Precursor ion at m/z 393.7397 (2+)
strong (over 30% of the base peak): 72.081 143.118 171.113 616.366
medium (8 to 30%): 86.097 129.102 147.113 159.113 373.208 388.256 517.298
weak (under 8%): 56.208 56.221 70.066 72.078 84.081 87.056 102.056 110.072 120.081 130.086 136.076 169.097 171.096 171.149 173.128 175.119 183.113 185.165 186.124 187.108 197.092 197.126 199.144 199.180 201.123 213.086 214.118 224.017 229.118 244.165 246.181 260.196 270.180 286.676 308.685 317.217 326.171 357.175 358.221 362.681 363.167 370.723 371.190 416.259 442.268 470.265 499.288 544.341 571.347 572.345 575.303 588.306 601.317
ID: AVVEAGLK
ID confidence: near certain, 99%
Other candidates: nothing close
Mods: none | Elemental formula: C35H63N9O11 | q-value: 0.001 | Species: Psylliodes chrysocephalus | Neutral mass: 785.465 Da
Identified fragments: 147.11 y(1); 260.20 y(2); 317.22 y(3); 388.26 y(4); 517.30 y(5); 616.37 y(6); 308.69 y(6)^2; 358.22 y(7)^2; 171.11 b(2); 270.18 b(3); 470.27 b(5); 129.10 y(1)-H2O; 130.09 y(1)-NH3; 499.29 y(5)-H2O; 143.12 a(2); 442.27 a(5); 171.15 internal-VV-CO; 199.14 internal-VV; 201.12 internal-VE-CO; 229.12 internal-VE; 357.18 internal-VEAG; 371.19 internal-EAGL; 72.08 immonium V; 84.08 immonium K-NH3; 86.10 immonium L/I; 102.06 immonium E

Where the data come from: The sample analysed here came from Psylliodes chrysocephalus. The proteins underwent trypsin digestion. Acquired on Q Exactive with HCD.